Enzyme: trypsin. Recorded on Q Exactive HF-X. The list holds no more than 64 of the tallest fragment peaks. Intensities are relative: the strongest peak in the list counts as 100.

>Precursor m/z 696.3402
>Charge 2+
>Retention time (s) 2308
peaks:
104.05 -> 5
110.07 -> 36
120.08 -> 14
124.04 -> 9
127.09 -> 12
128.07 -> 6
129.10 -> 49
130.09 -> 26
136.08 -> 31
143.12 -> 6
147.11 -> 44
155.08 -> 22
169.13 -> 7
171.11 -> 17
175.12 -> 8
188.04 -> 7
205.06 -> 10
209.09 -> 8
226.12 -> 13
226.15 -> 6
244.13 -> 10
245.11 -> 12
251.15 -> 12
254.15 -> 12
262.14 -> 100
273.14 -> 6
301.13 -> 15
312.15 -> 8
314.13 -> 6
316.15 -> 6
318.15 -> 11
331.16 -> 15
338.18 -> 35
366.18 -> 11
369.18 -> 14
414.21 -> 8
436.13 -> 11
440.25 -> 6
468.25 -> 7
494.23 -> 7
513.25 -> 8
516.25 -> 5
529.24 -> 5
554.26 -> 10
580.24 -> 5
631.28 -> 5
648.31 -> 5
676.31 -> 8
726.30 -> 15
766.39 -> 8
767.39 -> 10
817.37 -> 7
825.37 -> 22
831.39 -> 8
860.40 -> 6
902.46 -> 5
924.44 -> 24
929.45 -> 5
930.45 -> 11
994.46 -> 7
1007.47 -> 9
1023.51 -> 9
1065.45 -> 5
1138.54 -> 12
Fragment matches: 175.12 -> y1, 338.18 -> y2, 554.26 -> y4, 726.30 -> y6, 825.37 -> y7, 924.44 -> y8, 1023.51 -> y9, 1138.54 -> y10, 155.08 -> b2, 254.15 -> b3, 369.18 -> b4, 468.25 -> b5, 127.09 -> a2, 226.15 -> a3, 440.25 -> a5, 312.15 -> int(PVD), 136.08 -> Imm-Y
Proposed sequence: GPVDVVVGDTDYR
Assignment confidence: 99%
Molecular formula: C60H94N16O22; Calculated monoisotopic mass: 1390.6729 Da; Error: -5.0 ppm; Explained intensity: 29%; Backbone bonds with an ion: 9 of 12; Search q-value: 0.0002; Order not shown by the fragments: G1-P2, G8-D9, T10-D11